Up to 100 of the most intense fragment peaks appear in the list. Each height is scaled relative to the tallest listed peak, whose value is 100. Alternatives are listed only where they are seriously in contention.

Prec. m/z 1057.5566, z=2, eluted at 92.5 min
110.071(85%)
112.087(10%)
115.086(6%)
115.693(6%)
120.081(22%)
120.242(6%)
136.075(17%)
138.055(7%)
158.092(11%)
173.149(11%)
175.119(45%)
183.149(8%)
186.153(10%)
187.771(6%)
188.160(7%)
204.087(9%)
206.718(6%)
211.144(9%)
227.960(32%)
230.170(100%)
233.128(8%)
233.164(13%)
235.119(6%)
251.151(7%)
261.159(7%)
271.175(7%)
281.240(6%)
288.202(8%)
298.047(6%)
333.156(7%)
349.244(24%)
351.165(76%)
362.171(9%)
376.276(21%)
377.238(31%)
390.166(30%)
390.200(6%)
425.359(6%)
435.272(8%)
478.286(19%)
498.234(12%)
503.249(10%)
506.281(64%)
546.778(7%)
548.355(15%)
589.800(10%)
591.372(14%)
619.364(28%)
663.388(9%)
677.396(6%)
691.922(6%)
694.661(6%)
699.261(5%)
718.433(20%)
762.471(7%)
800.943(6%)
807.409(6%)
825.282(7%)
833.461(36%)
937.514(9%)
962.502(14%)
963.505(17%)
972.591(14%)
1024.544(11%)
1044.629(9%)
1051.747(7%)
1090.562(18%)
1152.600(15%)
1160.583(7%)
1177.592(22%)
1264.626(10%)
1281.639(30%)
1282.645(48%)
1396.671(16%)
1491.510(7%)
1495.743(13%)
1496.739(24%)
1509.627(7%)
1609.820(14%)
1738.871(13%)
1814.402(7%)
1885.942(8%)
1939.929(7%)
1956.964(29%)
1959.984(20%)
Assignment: [+229.1629]-FEIVDEQSPYEIFIR 99%
Mods: a TMT 6/10/11-plex tag on the N-terminus
Elemental formula: C96[13C]4H149N20[15N]O29
Monoisotopic mass: 2113.0935 Da
Share of listed intensity explained: 50%
Cleavages seen: 13 of 14
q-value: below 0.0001
Source protein: GH22837p (neo, Q9VAG2)
Residues: 527-541
Species: Drosophila melanogaster
Order not fixed by the main ion series: P9-Y10
Assignments: y1 175.119; y2 288.202; y3 435.272; y4 548.355; y5 677.396; y7 937.514; y8 1024.544; y9 1152.600; y10 1281.639; y11 1396.671; y12 1495.743; b1 377.238; b2 506.281; b3 619.364; b4 718.433; b5 833.461; b6 962.502; b7 1090.562; b8 1177.592; y1-17 158.092; y2-17 271.175; y10-17 1264.626; a1 349.244; a2 478.286; a3 591.372; internal-PYE 390.166; internal-EIF 390.200; internal-PYEI 503.249; imm R-17 112.087; imm F 120.081; imm Y 136.075; intact tag 230.170

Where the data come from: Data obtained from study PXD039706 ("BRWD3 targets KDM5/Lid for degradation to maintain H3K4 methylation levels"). Material from Drosophila melanogaster was analysed. Conditions of this sample: material: embryos; time: 18-24 h after egg laying; extract: anti-HA immunoprecipitation; mixed conditions: BRWD3-HA IP and Oregon-R control IP, 3 replicates each. Digest: trypsin. Instrument = Orbitrap Fusion; fragmentation = HCD.